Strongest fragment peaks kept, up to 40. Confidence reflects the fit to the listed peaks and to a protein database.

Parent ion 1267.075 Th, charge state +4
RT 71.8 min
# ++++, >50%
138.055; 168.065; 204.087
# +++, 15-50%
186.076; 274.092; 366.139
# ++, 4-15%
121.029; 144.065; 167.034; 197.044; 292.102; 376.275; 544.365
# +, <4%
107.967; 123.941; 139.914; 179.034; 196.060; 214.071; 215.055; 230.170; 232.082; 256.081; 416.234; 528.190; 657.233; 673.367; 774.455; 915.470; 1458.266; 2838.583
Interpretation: none found
Measured neutral mass: 5064.271 Da

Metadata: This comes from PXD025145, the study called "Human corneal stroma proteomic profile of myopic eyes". This one is from Homo sapiens. Cross-sectional case-control study comparing the corneal stroma proteome of eyes with low versus high myopia, using lenticules removed during small incision lenticule extraction surgery. Nine eyes per group were pooled into three mixtures per group, labelled with TMT and analysed together in one multiplex split into fractions; key proteins were validated by PRM. Experimental condition: run type: fraction series; material: corneal stroma tissue (surgical lenticule); clinical group: myopia; tmt channels: low myopia (3 pools) and high myopia (3 pools); fraction: fraction 2. Proteolysis: trypsin. Which instrument and fragmentation? Q Exactive and HCD.